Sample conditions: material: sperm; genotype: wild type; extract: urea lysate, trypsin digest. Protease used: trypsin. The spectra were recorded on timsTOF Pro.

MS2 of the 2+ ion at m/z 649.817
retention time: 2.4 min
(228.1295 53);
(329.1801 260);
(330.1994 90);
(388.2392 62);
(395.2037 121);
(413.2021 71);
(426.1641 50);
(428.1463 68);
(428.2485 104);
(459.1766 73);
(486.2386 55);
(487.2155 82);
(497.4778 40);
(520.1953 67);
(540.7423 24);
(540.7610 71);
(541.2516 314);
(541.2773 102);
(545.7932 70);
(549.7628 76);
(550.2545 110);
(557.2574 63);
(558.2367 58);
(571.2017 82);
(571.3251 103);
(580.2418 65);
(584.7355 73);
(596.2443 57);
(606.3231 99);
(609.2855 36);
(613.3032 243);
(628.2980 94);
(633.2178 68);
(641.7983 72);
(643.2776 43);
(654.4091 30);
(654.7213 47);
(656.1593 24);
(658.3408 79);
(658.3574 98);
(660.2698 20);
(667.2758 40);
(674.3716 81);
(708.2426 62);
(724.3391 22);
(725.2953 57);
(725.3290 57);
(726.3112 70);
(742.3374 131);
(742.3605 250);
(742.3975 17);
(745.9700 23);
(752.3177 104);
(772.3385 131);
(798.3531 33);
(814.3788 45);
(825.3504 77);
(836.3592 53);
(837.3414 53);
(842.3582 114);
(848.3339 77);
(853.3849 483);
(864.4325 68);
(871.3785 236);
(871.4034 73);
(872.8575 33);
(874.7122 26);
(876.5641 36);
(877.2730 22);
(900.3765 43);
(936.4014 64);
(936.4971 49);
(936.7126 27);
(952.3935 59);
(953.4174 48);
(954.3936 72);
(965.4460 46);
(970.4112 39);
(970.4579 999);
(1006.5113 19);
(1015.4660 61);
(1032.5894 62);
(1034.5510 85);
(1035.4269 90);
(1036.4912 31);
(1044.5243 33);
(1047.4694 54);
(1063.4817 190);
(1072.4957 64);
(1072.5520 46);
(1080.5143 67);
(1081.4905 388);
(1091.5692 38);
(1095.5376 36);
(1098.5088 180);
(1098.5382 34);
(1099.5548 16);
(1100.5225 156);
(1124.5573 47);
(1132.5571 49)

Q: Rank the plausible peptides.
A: TVQVEENSQHK
Certainty: very strong, 99%

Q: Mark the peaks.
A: b3 at 329.1801; y3-NH3 at 395.2037; b4 at 428.2485; y9-H2O++ at 540.7610; y9-NH3++ at 541.2516; y9++ at 549.7628; y5 at 613.3032; y6-H2O at 724.3391; y6-NH3 at 725.3290; y6 at 742.3374; y7-H2O at 853.3849; y7 at 871.3785; y8-NH3 at 953.4174; y8 at 970.4579; b9 at 1015.4660; y9-H2O at 1080.5143; y9-NH3 at 1081.4905; y9 at 1098.5088

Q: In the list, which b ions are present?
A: b3, b4 and b9.

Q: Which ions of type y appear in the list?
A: y5, y6, y7, y8 and y9.